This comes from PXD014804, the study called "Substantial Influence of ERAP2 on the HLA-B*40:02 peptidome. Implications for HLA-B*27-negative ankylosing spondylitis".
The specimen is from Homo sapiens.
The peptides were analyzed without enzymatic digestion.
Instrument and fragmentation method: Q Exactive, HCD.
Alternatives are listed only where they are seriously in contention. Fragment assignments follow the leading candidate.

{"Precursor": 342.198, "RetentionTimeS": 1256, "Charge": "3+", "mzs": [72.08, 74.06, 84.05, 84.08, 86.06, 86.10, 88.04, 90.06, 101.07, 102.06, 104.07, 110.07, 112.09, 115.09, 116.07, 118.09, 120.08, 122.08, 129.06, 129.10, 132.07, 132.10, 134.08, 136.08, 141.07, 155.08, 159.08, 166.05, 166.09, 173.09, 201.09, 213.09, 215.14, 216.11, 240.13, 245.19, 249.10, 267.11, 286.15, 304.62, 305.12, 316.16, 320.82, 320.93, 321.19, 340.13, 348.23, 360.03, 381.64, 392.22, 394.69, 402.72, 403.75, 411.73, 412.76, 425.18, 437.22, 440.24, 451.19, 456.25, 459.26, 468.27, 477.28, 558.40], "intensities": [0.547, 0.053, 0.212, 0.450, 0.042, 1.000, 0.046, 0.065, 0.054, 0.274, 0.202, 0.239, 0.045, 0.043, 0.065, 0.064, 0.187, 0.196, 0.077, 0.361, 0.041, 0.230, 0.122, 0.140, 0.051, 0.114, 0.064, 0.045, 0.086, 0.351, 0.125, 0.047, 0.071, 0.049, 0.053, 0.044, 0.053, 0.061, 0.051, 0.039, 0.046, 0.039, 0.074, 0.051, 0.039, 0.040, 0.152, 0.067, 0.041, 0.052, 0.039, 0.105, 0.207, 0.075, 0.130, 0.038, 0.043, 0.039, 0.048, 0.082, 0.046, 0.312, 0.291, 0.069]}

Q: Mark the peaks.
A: 86.10: imm(L/I), 84.08: imm(K-NH3), 173.09: a(2)+, 468.27: y(8)-H2O++, 477.28: y(8)++, 102.06: imm(E), 110.07: imm(H), 132.10: y(1)+, 84.05: imm(E-H2O), 403.75: y(7)-H2O++, 348.23: y(6)++, 412.76: y(7)++, 201.09: b(2)+, 558.40: y(5)+, 245.19: y(2)+

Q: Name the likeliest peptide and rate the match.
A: AEEHGKKLL
Estimated probability: 99%

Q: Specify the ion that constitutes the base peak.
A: The ion imm(L/I) gives the peak at m/z 86.10; it corresponds to the immonium ion of leucine or isoleucine.

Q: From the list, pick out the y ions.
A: y1, y2, y5, y6, y7 and y8.

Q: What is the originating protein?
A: CXXC-type zinc finger protein 1 (CXXC1, Q9P0U4), residues 422 to 430.

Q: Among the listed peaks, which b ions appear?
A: b2.